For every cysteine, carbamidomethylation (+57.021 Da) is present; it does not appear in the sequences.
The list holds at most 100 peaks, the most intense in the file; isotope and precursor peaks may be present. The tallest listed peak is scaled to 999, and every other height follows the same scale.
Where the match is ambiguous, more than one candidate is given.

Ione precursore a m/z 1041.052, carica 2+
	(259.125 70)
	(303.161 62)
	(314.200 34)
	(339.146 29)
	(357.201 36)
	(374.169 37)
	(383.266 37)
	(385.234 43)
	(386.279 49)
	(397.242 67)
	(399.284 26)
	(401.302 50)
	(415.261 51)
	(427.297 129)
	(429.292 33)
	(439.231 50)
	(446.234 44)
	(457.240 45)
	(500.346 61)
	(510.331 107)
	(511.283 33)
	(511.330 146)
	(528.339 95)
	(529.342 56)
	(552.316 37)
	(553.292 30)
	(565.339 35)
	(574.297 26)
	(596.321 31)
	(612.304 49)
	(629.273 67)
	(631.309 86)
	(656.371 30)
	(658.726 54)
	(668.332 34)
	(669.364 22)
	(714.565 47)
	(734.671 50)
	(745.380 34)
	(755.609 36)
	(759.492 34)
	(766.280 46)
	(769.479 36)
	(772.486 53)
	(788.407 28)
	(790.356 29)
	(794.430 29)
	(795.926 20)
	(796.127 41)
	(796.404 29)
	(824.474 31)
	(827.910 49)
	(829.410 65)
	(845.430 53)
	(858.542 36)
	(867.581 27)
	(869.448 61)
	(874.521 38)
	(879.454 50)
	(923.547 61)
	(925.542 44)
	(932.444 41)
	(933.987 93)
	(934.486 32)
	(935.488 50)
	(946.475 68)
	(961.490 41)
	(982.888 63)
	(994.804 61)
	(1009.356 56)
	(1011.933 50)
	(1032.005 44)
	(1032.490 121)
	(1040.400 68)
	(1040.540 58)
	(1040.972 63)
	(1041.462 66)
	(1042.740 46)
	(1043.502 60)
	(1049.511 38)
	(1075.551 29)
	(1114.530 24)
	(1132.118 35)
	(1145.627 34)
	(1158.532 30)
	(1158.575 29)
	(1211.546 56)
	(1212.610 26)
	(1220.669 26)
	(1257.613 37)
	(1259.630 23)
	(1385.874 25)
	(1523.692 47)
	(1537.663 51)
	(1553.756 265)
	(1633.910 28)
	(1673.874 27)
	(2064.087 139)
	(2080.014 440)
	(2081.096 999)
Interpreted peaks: y4 446.234 | y6 574.297 | y7 631.309 | y11 1043.502 | y12 1158.532 | y13 1257.613 | y16 1553.756 | y17++ 827.910 | y19++ 933.987 | b4 427.297 | b5 528.339 | b8 824.474 | b9 923.547 | b5-H2O 510.331 | b12-NH3 1220.669 | a5 500.346 | p 2081.096 | b5 isotope 529.342 | y19++ isotope 934.486
Candidate: ITVITPAQVDQAVNGGAGVDR
Probability: 0.85
Modified residues: none
Theoretical neutral mass: 2080.0913 Da
Intensity explained: 36%
Backbone bonds with an ion: 9 of 20
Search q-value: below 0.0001
Organism: Caulobacter vibrioides
Precursor neutral mass: 2080.089 Da

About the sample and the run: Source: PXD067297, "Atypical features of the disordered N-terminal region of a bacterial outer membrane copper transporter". Species: Caulobacter vibrioides NA1000. Conditions of this sample: strain: NA1000; medium: PYE. Proteins were subjected to digestion with trypsin. Data were collected on timsTOF Pro.